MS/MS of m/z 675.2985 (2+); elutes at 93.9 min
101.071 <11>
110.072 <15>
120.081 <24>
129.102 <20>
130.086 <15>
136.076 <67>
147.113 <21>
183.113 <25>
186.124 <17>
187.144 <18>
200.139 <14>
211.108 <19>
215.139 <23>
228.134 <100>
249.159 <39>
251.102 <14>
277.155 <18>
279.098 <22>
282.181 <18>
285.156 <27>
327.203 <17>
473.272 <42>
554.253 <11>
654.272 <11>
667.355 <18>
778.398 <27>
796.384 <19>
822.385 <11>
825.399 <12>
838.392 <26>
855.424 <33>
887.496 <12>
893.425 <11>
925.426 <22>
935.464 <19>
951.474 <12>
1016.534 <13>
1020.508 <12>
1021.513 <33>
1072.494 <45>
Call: YDTDPFTTFDK (prob. 90%)
Modified residues: none; Elemental formula: C62H84N12O22; Backbone bonds with an ion: 3 of 10; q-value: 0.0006; Precursor neutral mass: 1348.582 Da
What each peak is: 147.113: y1 | 855.424: y7 | 279.098: b2 | 129.102: y1-H2O | 130.086: y1-NH3 | 838.392: y7-NH3 | 251.102: a2 | 120.081: imm. F | 136.076: imm. Y

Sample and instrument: The peptides result from digestion with trypsin. Fragmented by HCD.